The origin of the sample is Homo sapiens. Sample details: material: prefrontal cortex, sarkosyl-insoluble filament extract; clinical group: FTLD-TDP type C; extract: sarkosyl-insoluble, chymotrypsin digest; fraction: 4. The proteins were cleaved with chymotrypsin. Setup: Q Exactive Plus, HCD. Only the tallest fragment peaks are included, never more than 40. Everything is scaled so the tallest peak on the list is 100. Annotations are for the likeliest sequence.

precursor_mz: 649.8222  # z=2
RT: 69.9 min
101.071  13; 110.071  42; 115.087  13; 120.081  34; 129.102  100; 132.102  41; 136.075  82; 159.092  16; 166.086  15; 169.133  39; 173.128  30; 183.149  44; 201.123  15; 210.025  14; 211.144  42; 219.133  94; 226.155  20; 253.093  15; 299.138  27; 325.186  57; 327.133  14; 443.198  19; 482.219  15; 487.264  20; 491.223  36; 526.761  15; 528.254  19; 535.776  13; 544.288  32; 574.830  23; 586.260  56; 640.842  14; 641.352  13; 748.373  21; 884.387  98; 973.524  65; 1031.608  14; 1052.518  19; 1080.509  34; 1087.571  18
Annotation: 132.102 y1, 219.133 y2, 586.260 b5, 884.387 b9, 491.223 b10^2, 1080.509 b11, 201.123 y2-18, 482.219 b10-18^2, 1052.518 a11, 110.071 Imm-H, 136.075 Imm-Y
ID: GYIHDPSGGPVSL
Confidence: fairly high
Could also be: none found
Modifications: none
Bond coverage: 5 of 12
From protein: Sarcosine dehydrogenase, mitochondrial (SARDH, Q9UL12)
Observed mass: 1297.630 Da